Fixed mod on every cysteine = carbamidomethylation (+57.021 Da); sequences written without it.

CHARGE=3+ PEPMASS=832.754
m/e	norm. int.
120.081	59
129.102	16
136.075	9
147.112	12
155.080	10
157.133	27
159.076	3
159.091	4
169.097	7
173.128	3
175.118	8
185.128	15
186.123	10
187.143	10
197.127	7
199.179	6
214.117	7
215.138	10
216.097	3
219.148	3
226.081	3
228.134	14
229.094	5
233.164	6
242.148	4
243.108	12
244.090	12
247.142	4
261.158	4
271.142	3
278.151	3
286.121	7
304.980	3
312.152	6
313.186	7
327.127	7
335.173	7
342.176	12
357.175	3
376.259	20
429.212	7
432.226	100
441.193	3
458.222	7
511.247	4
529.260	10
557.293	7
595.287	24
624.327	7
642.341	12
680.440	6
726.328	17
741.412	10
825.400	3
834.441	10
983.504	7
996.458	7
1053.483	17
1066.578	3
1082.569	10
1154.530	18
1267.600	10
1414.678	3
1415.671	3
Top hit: AIQDTLVQNVFLTGGNVMYPGMK [secure, 99%]
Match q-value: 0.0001
Taxon: Mus musculus
Residues whose order the peaks leave open: A1-I2, D4-T5, Q8-N9, G15-N16
Peak assignments:
y1 147.112
y2 278.151
y3 335.173
y4 432.226
y5 595.287
y6 726.328
y7 825.400
y9 996.458
y10 1053.483
y11 1154.530
y12 1267.600
y13 1414.678
b2 185.128
b3 313.186
b5 529.260
b6 642.341
b7 741.412
b9 983.504
b10 1082.569
y1-H2O 129.102
b5-H2O 511.247
b6-H2O 624.327
a2 157.133
int PG 155.080
int TG 159.076
int NV-CO 186.123
int TL-CO 187.143
int TL-H2O 197.127
int NV 214.117
int TL 215.138
int TGG 216.097
int VF-CO 219.148
int VQ 228.134
int GGN 229.094
int FL-CO 233.164
int IQ 242.148
int QN 243.108
int QD 244.090
int VF 247.142
int FL 261.158
int PGM 286.121
int VQN 342.176
int IQD 357.175
int IQDT 458.222
immonium F 120.081
immonium Y 136.075
y13 M+1 1415.671

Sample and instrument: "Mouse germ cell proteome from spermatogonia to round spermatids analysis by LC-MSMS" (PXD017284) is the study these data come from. The sample was sourced from Mus musculus. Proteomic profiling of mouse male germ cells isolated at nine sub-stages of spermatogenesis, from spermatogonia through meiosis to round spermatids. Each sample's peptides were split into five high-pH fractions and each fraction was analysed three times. Lysis in urea/thiourea/SDS buffer, DTT reduction, IAM alkylation, trypsin digestion; high-pH reversed-phase fractionation into five fractions; Ultimate 3000 nanoLC with Q Exactive HF data-dependent MS/MS. Recorded for this sample: material: male germ cells; fraction: fraction 5. Cleavage enzyme: trypsin. MS2 spectra: HCD, acquired on Q Exactive HF.